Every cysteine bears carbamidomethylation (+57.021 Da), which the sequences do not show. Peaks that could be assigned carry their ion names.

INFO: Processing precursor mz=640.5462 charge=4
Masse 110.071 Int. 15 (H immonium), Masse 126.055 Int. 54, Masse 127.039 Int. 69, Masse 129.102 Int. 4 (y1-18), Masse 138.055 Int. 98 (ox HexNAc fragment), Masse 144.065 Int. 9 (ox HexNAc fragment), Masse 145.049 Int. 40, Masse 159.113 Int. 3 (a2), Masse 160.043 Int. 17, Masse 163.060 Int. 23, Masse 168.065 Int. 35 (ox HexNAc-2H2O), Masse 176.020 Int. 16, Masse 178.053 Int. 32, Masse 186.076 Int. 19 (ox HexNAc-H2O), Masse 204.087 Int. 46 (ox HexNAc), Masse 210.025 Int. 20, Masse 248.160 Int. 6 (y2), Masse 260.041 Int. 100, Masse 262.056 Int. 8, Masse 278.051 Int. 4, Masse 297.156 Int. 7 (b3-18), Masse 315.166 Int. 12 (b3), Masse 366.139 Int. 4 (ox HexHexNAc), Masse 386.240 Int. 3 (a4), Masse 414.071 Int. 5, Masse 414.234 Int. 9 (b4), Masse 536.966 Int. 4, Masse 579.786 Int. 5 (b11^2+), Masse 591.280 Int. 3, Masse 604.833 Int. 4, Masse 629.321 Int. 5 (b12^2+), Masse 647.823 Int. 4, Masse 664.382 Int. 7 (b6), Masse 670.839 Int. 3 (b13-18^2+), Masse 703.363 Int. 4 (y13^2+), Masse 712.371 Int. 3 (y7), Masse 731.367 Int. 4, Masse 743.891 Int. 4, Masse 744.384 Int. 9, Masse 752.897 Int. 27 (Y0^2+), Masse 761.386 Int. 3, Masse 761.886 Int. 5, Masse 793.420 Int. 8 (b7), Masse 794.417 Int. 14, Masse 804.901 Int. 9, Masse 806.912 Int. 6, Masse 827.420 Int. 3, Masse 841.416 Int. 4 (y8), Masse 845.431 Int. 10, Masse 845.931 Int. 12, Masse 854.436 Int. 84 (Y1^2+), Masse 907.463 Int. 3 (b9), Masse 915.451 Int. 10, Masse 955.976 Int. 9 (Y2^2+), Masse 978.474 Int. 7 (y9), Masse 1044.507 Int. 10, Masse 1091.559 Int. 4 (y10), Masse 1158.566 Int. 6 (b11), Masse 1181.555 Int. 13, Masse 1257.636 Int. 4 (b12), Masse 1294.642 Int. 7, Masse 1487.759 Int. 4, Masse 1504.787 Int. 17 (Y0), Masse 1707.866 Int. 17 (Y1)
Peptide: VSQVLHEGGHN(+1054.37)VTK, good, 90%
Formula: C104H171N23O51; Precursor mass error: +2.4 ppm; Explained intensity: 48%; Precursor neutral mass: 2558.156 Da; Order not fixed by the main ion series: S2-Q3, H10-N11, T13-K14

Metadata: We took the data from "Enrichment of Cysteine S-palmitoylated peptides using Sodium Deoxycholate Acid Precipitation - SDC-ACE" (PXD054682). The study's record names Acyrthosiphon pisum and Mus musculus. Sample conditions: material: tissue membrane protein fraction (pooled TMT mix of six tissues); tmt channels: kidney, heart, brain, liver, brown adipose tissue, white adipose tissue (2 replicates each), tissue mixture; extract: SDC-ACE enriched de-palmitoylated peptides; method: TMTpro labelling, high pH RP fractionation, Orbitrap Exploris 480, HCD; fraction: high pH fraction 03. For digestion, trypsin was used. Method used for fragmentation: HCD.